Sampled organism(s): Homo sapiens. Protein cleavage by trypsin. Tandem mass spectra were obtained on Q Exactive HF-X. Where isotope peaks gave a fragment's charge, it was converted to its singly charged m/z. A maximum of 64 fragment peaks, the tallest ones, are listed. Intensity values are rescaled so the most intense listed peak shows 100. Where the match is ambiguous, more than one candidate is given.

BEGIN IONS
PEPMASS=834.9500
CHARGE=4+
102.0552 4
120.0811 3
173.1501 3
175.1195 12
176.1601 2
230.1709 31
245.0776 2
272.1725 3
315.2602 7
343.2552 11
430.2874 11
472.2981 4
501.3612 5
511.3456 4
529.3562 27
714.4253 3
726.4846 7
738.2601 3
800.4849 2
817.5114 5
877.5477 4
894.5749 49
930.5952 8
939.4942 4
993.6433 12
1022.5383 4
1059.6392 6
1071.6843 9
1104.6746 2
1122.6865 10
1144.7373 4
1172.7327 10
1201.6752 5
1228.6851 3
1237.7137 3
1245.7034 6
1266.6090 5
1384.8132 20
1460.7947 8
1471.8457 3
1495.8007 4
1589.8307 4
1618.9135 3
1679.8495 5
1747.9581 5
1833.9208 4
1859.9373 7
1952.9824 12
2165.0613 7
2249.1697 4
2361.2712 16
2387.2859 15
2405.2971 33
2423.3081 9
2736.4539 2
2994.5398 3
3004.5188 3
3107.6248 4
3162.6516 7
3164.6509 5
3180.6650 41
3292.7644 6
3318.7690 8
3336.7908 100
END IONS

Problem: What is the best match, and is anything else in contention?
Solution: (tmt)-IEEIK(tmt)TPDSFEESQGEEIGK(tmt)VER
How sure: near certain, 99%
Also possible: n/a

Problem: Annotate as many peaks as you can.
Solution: 102.06 [imm. E], 120.08 [imm. F], 175.12 [y1], 230.17 [cleaved tag], 315.26 [a1], 343.26 [b1], 472.30 [b2], 714.43 [b4], 800.48 [y5-NH3], 817.51 [y5], 930.60 [y6], 1059.64 [y7], 1071.68 [b5], 1144.74 [a6], 1172.73 [b6], 1228.69 [y9-NH3], 1245.70 [y9], 1384.81 [b8], 1460.79 [y11], 1471.85 [b9], 1589.83 [y12], 1618.91 [b10], 1747.96 [b11], 1952.98 [y15], 2165.06 [y17], 2736.45 [y20], 2994.54 [y22], 3162.65 [b22], 3336.79 [prec]

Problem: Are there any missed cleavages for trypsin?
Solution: 2 found, after K5 and K20.